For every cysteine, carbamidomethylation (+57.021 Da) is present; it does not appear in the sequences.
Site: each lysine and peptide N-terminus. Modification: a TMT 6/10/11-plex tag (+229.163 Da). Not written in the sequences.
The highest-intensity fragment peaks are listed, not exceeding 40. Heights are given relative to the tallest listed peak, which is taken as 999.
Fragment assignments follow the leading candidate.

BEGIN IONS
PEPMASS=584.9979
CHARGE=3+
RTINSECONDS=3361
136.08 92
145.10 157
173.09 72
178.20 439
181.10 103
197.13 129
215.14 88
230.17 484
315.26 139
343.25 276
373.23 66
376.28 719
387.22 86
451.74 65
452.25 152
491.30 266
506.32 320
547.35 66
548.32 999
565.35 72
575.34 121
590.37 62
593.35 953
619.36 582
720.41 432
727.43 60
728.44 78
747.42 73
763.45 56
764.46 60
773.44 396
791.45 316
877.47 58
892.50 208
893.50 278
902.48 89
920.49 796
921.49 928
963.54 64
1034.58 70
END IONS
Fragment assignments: Y immonium at 136.08, int. TA-CO at 145.10, int. TA at 173.09, int. IT-H2O at 197.13, int. IT at 215.14, cleaved tag at 230.17, a1 at 315.26, b1 at 343.25, y1 at 376.28, y2 at 491.30, b2 at 506.32, y3 at 548.32, a3 at 565.35, b3-H2O at 575.34, b3 at 593.35, y4 at 619.36, y5 at 720.41, a5 at 763.45, b5-H2O at 773.44, b5 at 791.45, a6 at 892.50, b6-H2O at 902.48, b6 at 920.49, b6 isotope at 921.49
Top candidate: IYSPTEITAGDK - 99%
Mods: only the fixed ones; Formula: C73[13C]8H131N15[15N]2O25; Calculated monoisotopic mass: 1751.9711 Da; Mass error: +0.4 ppm; Explained intensity: 83%; Bond coverage: 10 of 11; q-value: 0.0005; Order not fixed by the main ion series: P4-T5

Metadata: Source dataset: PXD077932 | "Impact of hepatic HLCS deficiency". Organism(s): Mus musculus. Recorded for this sample: run type: fraction series; material: liver; genotype: Hlcs floxed; time: 24 h fasted; tmt mix: eGFP-injected control and iCre-injected Hlcs liver knockout; fraction: 4. The digestion used trypsin. Mass spectrometer: Orbitrap Fusion Lumos. Fragmentation method: HCD.